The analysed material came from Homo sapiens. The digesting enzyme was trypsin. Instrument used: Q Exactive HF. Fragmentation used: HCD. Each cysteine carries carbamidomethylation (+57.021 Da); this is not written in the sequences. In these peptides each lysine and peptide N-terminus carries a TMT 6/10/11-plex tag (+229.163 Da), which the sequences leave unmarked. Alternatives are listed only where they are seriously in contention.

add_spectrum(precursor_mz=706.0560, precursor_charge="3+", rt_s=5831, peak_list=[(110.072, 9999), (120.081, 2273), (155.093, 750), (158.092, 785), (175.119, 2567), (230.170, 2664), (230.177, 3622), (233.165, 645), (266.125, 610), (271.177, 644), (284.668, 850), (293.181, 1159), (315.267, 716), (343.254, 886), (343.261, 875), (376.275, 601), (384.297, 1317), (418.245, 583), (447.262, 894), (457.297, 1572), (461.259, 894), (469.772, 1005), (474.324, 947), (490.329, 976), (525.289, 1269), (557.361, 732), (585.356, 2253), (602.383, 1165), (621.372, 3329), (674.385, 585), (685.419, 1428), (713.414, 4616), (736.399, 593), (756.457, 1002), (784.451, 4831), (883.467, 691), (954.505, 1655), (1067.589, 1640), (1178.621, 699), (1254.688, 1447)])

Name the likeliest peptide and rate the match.
LNQQAHQLAFDSVFLR
Estimated confidence: 0.99

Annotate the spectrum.
y1 (175.119); y5 (621.372); y6 (736.399); y7 (883.467); y8 (954.505); y9 (1067.589); b1 (343.254); b2 (457.297); b3 (585.356); b4 (713.414); b5 (784.451); b6^2+ (461.259); b7^2+ (525.289); y1-NH3 (158.092); y2-NH3 (271.177); y3-NH3 (418.245); y10-NH3 (1178.621); a3 (557.361); a4 (685.419); a5 (756.457); internal-HQ (266.125); internal-SVFL (447.262); imm. H (110.072); imm. F (120.081); tag ion (230.170)

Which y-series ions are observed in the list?
y1, y5, y6, y7, y8 and y9.

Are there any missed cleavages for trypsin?
Missed sites: 0.

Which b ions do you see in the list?
b1, b2, b3, b4, b5, b6 and b7.

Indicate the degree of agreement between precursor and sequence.
Expected m/z 706.0549; deviation +1.6 ppm.